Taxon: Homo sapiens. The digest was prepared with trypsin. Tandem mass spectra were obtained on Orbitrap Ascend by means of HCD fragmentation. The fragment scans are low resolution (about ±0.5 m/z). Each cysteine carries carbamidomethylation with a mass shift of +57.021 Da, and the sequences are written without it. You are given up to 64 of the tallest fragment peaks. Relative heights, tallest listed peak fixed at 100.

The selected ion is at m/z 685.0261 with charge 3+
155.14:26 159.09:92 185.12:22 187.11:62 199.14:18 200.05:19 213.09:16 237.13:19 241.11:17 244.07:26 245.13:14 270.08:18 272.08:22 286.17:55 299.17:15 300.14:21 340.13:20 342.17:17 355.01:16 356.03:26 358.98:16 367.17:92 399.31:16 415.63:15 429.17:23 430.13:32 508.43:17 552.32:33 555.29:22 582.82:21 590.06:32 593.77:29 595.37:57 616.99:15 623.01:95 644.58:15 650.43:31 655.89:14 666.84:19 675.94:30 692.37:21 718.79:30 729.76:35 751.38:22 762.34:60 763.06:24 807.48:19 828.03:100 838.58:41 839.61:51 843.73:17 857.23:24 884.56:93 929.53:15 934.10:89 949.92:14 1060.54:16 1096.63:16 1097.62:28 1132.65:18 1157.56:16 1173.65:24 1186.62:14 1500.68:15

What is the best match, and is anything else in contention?
SVVLMSHLGR(+10)PDGVPMPDK(+8) [99%]

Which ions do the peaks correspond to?
- y1, 155.14
- y2, 270.08
- y3, 367.17
- y5, 595.37
- y7, 751.38
- y11, 1186.62
- y11++, 593.77
- y12++, 650.43
- y13++, 718.79
- y14++, 762.34
- y15++, 828.03
- y15+++, 552.32
- y16++, 884.56
- y16+++, 590.06
- y17++, 934.10
- y17+++, 623.01
- b2, 187.11
- b3, 286.17
- b4, 399.31
- b14++, 729.76
- b18++, 949.92
- a2, 159.09

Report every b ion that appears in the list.
b2, b3, b4, b14 and b18.

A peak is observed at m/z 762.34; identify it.
m/z 762.34 corresponds to y14++, i.e. the last 14 residues (SHLGRPDGVPMPDK), charge 2+.

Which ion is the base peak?
The signal at m/z 828.03 is annotated y15++: the last 15 residues (MSHLGRPDGVPMPDK), charge 2+.